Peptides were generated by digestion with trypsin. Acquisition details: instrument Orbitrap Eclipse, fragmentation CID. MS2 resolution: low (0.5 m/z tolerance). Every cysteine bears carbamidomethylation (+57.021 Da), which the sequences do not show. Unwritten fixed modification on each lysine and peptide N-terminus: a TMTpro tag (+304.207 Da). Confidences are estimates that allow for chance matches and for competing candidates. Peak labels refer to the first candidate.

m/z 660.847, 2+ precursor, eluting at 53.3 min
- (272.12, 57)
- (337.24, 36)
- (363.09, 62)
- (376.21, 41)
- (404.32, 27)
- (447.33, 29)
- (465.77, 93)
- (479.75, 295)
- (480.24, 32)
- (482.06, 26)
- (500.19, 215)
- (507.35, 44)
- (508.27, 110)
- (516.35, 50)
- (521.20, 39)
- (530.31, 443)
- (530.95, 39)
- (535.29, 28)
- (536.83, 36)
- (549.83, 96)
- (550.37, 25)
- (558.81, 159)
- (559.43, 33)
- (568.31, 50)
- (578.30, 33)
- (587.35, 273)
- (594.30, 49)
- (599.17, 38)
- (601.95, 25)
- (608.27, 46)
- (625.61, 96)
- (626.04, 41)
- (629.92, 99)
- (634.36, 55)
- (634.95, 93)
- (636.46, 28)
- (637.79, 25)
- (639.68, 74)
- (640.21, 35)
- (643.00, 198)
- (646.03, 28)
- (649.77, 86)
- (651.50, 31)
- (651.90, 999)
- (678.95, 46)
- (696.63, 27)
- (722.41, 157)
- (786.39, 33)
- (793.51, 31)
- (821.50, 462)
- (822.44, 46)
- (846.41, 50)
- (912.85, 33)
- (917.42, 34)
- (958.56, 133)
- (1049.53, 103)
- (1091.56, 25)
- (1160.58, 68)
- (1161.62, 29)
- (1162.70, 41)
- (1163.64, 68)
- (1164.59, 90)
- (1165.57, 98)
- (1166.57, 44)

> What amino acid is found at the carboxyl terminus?
Residue: glutamate (E).

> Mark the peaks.
y4 363.09, y5 +H 500.19, b1 +A 376.21, b2 +A 447.33, b3 +F 594.30, b4 +Q 722.41, b5 +V 821.50, b6 +H 958.56, b6++ 479.75, b7++ +T 530.31, b8++ +G 558.81, b9++ +G 587.35, a5 793.51, prec-H2O++ 651.90, b5 13C 822.44

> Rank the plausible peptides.
AAFQVHTGGE (99%)

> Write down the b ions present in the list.
b1, b2, b3, b4, b5, b6, b7, b8 and b9.

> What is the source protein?
Uncharacterized protein (KY5_1761c, A0A291Q4Z7), residues 472 to 481.

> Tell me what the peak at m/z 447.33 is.
Identity of m/z 447.33: b2 - the first 2 residues (AA), charge 1+.

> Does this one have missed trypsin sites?
No missed sites.